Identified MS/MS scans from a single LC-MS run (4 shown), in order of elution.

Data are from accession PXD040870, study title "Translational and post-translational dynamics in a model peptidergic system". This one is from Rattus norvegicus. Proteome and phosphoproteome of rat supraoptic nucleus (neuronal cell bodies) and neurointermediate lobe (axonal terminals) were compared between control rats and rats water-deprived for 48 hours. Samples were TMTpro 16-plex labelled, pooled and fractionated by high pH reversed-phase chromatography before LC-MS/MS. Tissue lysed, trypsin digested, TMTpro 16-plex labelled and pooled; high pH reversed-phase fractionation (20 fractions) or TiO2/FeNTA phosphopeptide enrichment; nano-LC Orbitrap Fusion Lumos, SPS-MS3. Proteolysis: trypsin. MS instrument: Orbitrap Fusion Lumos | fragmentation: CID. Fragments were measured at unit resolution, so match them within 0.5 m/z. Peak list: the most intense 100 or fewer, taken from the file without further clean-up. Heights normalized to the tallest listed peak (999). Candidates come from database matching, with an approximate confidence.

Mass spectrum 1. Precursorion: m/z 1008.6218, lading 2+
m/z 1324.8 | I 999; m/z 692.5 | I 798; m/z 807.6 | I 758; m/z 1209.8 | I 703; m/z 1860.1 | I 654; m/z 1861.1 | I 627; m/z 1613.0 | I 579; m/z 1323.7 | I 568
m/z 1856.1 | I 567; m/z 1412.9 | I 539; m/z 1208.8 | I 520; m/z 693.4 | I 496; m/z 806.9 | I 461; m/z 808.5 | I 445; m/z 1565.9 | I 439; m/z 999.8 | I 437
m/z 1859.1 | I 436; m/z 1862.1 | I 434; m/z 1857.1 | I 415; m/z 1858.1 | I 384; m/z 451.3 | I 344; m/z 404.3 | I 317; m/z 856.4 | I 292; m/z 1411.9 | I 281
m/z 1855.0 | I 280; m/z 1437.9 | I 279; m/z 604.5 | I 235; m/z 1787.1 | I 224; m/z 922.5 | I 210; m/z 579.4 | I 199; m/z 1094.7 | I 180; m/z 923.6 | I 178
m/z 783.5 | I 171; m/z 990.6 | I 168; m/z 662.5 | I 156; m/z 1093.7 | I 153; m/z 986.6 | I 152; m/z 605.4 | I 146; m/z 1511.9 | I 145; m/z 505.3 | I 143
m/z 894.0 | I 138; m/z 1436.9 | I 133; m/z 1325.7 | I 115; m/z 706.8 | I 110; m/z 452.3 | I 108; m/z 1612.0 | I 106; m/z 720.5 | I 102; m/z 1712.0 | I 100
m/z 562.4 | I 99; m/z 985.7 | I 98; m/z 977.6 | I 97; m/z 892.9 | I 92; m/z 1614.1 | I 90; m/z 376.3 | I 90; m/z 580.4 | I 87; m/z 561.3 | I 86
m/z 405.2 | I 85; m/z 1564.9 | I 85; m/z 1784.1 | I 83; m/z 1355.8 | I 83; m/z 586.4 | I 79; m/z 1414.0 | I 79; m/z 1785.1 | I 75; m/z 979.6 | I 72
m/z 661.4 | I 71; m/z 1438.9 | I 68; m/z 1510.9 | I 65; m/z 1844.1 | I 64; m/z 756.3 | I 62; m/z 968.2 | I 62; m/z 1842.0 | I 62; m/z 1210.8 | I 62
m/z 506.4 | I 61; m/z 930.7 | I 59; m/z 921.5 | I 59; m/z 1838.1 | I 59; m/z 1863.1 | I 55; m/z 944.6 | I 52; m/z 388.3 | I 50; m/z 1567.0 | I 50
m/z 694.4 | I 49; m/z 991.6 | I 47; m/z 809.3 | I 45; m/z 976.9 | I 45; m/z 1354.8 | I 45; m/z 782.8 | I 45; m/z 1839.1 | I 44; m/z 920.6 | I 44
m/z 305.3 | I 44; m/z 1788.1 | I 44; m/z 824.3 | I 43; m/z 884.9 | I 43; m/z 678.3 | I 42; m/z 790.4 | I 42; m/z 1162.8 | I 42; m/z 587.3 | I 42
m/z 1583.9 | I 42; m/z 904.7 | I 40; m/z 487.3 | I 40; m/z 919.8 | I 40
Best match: [+304.2071]-VTVGK[+304.2071]DDIQK[+304.2071] via the M+1 peak (confidence 99%)
Modified residues: a TMTpro tag on the N-terminus, a TMTpro tag on K5 and a TMTpro tag on K10
Backbone bonds with an ion: 9 of 9
Measured neutral mass: 2015.229 Da (M+1 peak)
Peaks accounted for: 451.3 is y1 | 579.4 is y2 | 692.5 is y3 | 807.6 is y4 | 922.5 is y5 | 1354.8 is y6 | 1411.9 is y7 | 706.8 is y7^2 | 1510.9 is y8 | 1612.0 is y9 | 806.9 is y9^2 | 404.3 is b1 | 505.3 is b2 | 604.5 is b3 | 661.4 is b4 | 1093.7 is b5 | 1208.8 is b6 | 1323.7 is b7 | 662.5 is b7^2 | 1436.9 is b8 | 1564.9 is b9 | 561.3 is y2-H2O | 562.4 is y2-NH3 | 790.4 is y4-NH3 | 487.3 is b2-H2O | 586.4 is b3-H2O | 376.3 is a1 | 405.2 is b1 iso1 | 452.3 is y1 iso1 | 506.4 is b2 iso1 | 580.4 is y2 iso1 | 808.5 is y4 iso1

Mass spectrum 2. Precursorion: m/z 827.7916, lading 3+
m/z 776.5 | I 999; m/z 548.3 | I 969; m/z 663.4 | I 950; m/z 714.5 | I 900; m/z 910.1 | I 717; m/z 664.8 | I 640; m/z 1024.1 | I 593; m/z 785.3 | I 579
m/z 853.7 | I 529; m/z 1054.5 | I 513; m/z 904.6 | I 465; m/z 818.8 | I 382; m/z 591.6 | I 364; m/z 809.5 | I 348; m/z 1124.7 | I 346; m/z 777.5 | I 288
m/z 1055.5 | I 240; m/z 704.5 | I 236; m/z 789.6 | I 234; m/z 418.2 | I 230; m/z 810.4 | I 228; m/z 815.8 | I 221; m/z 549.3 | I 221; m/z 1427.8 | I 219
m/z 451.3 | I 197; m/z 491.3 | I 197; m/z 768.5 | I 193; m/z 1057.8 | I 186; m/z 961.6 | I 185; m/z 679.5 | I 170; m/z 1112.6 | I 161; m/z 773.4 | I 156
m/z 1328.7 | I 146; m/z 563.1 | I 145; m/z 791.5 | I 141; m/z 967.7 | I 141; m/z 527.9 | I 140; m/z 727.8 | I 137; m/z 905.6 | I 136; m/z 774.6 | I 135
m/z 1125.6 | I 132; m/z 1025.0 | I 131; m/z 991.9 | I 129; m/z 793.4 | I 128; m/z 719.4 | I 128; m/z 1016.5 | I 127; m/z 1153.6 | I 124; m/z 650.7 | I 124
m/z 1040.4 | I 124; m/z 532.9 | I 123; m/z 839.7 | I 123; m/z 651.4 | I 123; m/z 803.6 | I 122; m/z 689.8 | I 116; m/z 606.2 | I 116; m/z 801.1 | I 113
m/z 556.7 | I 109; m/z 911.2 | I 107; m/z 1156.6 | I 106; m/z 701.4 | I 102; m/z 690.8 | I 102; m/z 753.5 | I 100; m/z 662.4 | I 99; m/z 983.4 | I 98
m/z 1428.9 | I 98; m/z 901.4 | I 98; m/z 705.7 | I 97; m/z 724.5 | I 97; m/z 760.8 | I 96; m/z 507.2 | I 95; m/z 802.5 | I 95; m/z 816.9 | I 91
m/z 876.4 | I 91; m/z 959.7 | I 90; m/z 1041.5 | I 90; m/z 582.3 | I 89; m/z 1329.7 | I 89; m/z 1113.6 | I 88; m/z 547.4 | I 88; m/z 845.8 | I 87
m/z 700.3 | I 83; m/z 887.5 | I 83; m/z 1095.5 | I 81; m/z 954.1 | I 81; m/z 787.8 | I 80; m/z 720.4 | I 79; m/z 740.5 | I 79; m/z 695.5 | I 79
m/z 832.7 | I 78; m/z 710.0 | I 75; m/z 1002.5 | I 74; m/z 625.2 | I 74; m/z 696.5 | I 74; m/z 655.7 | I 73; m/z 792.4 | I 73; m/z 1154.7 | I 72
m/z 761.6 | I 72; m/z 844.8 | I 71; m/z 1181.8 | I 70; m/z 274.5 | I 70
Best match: [+304.2071]-ITGQSLGYGFVN[+0.9840]YIDPK[+304.2071] (confidence 95%)
Modified residues: a TMTpro tag on the N-terminus, deamidation on N12 and a TMTpro tag on K17
Backbone bonds with an ion: 13 of 16
Measured neutral mass: 2480.353 Da
Peaks accounted for: 451.3 is y1 | 548.3 is y2 | 663.4 is y3 | 776.5 is y4 | 1054.5 is y6 | 527.9 is y6^2 | 1153.6 is y7 | 679.5 is y9^2 | 789.6 is y11^2 | 418.2 is b1 | 704.5 is b4 | 791.5 is b5 | 904.6 is b6 | 961.6 is b7 | 1124.7 is b8 | 563.1 is b8^2 | 1181.8 is b9 | 591.6 is b9^2 | 1328.7 is b10 | 664.8 is b10^2 | 1427.8 is b11 | 714.5 is b11^2 | 853.7 is b13^2 | 910.1 is b14^2 | 967.7 is b15^2 | 1016.5 is b16^2 | 887.5 is b6-NH3 | 582.3 is b9-H2O^2 | 491.3 is a2 | 549.3 is y2 iso1 | 705.7 is b4 iso1 | 777.5 is y4 iso1 | 792.4 is b5 iso1 | 905.6 is b6 iso1 | 1055.5 is y6 iso1 | 1125.6 is b8 iso1 | 1154.7 is y7 iso1 | 1329.7 is b10 iso1 | 1428.9 is b11 iso1

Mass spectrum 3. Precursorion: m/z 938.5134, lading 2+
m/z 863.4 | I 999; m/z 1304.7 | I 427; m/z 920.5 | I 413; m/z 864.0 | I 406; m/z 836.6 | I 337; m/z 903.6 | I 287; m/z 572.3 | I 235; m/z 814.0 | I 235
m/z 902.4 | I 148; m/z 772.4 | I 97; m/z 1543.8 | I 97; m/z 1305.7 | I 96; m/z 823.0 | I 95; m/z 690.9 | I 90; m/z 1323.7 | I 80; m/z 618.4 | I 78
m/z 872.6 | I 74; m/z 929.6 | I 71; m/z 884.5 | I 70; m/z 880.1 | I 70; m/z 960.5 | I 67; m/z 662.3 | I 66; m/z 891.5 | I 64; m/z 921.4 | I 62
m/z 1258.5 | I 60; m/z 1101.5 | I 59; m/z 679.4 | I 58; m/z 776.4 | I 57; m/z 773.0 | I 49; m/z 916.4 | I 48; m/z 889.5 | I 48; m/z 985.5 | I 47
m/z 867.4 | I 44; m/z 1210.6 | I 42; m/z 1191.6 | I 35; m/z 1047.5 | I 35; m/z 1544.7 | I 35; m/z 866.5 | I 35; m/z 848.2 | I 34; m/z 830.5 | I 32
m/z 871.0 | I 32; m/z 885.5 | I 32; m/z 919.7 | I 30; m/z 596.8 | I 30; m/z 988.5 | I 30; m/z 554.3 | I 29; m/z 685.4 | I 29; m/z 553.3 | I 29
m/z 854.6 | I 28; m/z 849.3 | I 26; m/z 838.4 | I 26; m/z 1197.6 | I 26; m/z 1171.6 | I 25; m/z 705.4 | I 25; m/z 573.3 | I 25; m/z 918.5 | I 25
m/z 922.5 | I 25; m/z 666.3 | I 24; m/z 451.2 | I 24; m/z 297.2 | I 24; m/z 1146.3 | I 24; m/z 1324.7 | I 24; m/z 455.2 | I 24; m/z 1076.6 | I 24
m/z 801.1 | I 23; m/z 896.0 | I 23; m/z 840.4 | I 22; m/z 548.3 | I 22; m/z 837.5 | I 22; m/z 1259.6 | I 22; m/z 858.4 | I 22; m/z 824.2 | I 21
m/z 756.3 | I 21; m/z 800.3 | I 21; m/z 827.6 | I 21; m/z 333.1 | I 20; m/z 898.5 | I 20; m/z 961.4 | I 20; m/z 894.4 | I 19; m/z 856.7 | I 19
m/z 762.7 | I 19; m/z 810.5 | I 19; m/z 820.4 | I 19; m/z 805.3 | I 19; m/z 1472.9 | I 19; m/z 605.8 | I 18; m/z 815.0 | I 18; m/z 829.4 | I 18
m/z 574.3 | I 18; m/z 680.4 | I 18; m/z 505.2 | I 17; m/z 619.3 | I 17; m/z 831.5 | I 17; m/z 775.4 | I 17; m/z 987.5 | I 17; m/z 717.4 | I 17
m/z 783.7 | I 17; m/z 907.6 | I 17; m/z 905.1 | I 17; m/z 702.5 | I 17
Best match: [+304.2071]-SLISWGQDLPAQASV (confidence 85%)
Modified residues: a TMTpro tag on the N-terminus
Backbone bonds with an ion: 6 of 14
Measured neutral mass: 1875.012 Da
Peaks accounted for: 572.3 is y6 | 685.4 is y7 | 800.3 is y8 | 985.5 is y10 | 1171.6 is y11 | 1258.5 is y12 | 618.4 is b3 | 705.4 is b4 | 891.5 is b5 | 1076.6 is b7 | 1191.6 is b8 | 1304.7 is b9 | 554.3 is y6-H2O | 863.4 is a5 | 920.5 is a6 | 929.6 is p-H2O^2 | 573.3 is y6 iso1 | 619.3 is b3 iso1 | 1259.6 is y12 iso1 | 1305.7 is b9 iso1

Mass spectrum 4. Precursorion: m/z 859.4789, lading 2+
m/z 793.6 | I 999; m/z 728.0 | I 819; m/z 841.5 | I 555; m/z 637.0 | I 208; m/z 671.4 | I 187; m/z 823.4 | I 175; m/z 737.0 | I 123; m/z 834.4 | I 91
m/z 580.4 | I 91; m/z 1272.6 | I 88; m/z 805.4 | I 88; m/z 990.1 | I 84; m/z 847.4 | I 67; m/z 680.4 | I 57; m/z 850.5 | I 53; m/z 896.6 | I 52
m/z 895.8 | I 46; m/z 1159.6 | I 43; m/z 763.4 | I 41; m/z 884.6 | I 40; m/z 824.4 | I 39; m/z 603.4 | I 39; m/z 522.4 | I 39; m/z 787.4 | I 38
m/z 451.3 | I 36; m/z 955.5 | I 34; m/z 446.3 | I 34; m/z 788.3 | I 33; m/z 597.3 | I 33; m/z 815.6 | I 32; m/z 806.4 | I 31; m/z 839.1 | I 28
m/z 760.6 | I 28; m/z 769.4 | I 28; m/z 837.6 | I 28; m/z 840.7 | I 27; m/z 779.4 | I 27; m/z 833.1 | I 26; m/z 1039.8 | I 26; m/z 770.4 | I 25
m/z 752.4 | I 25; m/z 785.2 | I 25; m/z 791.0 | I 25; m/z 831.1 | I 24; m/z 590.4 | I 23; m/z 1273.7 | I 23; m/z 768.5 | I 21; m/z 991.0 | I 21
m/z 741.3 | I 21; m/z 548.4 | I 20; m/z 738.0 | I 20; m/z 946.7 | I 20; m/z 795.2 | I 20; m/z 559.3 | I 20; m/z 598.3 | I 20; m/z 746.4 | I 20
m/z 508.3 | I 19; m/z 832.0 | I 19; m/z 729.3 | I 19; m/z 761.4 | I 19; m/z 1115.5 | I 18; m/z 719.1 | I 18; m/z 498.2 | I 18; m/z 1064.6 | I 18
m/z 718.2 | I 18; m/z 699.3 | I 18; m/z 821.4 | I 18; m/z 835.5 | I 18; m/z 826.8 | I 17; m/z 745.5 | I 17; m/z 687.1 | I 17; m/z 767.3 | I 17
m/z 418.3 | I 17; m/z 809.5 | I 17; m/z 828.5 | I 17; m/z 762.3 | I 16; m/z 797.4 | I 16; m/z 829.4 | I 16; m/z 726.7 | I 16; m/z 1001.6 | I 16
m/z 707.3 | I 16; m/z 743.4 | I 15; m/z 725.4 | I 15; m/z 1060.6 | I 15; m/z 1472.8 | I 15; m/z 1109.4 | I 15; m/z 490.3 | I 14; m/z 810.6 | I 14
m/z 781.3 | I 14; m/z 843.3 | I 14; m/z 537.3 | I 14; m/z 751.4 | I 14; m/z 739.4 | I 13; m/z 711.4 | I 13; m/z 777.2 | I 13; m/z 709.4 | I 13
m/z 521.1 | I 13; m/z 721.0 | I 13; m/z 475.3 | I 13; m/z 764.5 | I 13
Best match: [+304.2071]-NALC[+57.0215]APEVISLIN (confidence 90%)
Modified residues: a TMTpro tag on the N-terminus and carbamidomethylation on C4
Backbone bonds with an ion: 6 of 12
Measured neutral mass: 1716.943 Da
Peaks accounted for: 446.3 is y4 | 787.4 is y7 | 884.6 is y8 | 955.5 is y9 | 603.4 is b3 | 763.4 is b4 | 834.4 is b5 | 1159.6 is b8 | 1272.6 is b9 | 769.4 is y7-H2O | 850.5 is p-H2O^2 | 764.5 is b4 iso1 | 835.5 is b5 iso1 | 1273.7 is b9 iso1